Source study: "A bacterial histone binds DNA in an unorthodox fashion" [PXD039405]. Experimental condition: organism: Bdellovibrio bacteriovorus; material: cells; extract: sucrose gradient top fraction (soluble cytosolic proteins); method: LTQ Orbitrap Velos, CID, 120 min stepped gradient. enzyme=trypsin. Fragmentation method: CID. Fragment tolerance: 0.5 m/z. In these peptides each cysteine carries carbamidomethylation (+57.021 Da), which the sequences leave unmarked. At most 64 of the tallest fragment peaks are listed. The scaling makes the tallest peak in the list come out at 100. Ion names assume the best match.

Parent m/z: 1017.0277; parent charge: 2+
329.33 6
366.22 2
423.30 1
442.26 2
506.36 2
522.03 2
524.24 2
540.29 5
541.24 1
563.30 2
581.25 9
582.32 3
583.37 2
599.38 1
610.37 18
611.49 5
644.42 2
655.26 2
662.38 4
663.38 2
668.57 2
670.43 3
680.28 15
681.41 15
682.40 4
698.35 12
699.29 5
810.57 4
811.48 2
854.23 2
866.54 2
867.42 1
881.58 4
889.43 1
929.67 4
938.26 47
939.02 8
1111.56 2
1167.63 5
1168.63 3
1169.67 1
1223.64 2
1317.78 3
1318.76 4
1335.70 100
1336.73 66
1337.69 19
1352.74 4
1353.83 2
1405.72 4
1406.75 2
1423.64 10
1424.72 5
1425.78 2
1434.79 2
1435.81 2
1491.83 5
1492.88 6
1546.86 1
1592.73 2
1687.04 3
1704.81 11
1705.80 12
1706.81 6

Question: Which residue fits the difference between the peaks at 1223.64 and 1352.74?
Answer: Spacing 129.10 -> glutamate (E), residue mass 129.04.

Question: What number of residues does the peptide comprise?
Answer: 23 residues in total.

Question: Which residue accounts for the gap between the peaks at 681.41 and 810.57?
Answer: Measured gap 129.16 versus residue mass 129.04: a match to glutamate (E).

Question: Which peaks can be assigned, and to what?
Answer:
y14+ 1335.70
y14+ isotope 1336.73
y21++ 938.26
y6+ 610.37
y7+ 681.41
b9-H2O+ 680.28
b9+ 698.35
b20+ isotope 1705.80
b20+ 1704.81
b17+ 1423.64
b8-H2O+ 581.25
y3+ 329.33
b17+ isotope 1424.72
y6+ isotope 611.49
b9+ isotope 699.29
y12+ 1167.63
y16+ 1491.83
b17-H2O+ 1405.72
y7+ isotope 682.40
y9+ 881.58
b16+ 1352.74
y14-NH3+ 1318.76
y8+ 810.57
y12+ isotope 1168.63
a9+ 670.43
b8-H2O+ isotope 582.32
y14-H2O+ 1317.78
b16+ isotope 1353.83
y14++ 668.57
y4+ 442.26
b5-H2O+ 366.22
b11+ 866.54
b15+ 1223.64
b7-H2O+ 524.24

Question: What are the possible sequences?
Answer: SAPAGSAGVPAGTQAEAPALPGR (near certain)

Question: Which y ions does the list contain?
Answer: y3, y4, y6, y7, y8, y9, y12, y14, y16 and y21.

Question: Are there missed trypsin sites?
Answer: The peptide contains none.

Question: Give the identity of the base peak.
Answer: The identity of the m/z 1335.70 peak is y14+: the last 14 residues (PAGTQAEAPALPGR), charge 1+.

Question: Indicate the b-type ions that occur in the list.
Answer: b9, b11, b15, b16, b17 and b20.